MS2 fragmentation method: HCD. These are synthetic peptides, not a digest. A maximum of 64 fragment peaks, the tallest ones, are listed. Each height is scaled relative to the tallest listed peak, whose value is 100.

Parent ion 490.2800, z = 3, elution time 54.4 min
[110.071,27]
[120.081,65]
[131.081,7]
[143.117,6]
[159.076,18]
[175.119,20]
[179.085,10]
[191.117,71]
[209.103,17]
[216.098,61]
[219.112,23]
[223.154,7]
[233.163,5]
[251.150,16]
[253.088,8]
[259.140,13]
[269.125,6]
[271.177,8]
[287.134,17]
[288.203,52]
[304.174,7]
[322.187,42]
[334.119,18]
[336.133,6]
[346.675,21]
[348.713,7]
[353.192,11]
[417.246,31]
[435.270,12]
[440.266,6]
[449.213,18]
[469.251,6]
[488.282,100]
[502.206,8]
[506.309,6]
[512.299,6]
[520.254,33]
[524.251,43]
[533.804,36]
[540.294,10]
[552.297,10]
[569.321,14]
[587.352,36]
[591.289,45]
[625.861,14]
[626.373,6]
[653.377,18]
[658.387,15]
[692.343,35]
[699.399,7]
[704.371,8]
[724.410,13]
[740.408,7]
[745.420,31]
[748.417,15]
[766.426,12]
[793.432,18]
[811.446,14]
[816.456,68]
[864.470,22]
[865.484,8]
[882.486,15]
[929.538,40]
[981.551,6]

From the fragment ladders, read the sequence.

The precursor has m/z 490.2800 and charge 3+, which gives a neutral mass of 1467.818 Da.

From the C-terminus, the y series, with water plus one proton (19.018) as its origin:
y1 175.119: +156.101 = R
y2 288.203: +113.084 = L/I
y3 417.246: +129.043 = E
y4 488.282: +71.036 = A
y5 587.352: +99.070 = V
y6 658.387: +71.035 = A
y7 745.420: +87.033 = S
y8 816.456: +71.036 = A
y9 929.538: +113.082 = L/I
From the last y ion to the intact peptide (MH+): 539.29 = a gap, left open

b series, N-terminal residue first, counted from a proton (1.007):
b2 219.112: +218.105 = a gap consistent with A + F
b ion 540.294: +321.182 = a gap, left open
b ion 653.377: +113.083 = L/I
b ion 724.410: +71.033 = A
b ion 811.446: +87.036 = S
b ion 882.486: +71.040 = A
b ion 981.551: +99.065 = V

Reading, N- to C-terminus: [218.105][321.182]LASAVAELR (unresolved stretches are given as masses). Each L may be isoleucine.

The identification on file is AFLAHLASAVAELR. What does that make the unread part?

218.105: AF, 218.106 by calculation
321.182: LAH, 321.180 by calculation
Whole peptide: calculated 1467.820 Da, measured 1467.818.

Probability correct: 0.99
Ions assigned: 175.12 (y1+); 288.20 (y2+); 417.25 (y3+); 488.28 (y4+); 587.35 (y5+); 658.39 (y6+); 745.42 (y7+); 816.46 (y8+); 929.54 (y9+); 533.80 (y10++); 569.32 (y11++); 625.86 (y12++); 699.40 (y13++); 219.11 (b2+); 540.29 (b5+); 653.38 (b6+); 724.41 (b7+); 811.45 (b8+); 882.49 (b9+); 981.55 (b10+); 271.18 (y2-NH3+); 793.43 (b8-H2O+); 864.47 (b9-H2O+); 191.12 (a2+); 512.30 (a5+); 131.08 (int(AS-CO)); 159.08 (int(AS)); 209.10 (int(AH)); 223.15 (int(HL-CO)); 251.15 (int(HL)); 322.19 (int(LAH)); 435.27 (int(LAHL)); 110.07 (imm. H); 120.08 (imm. F)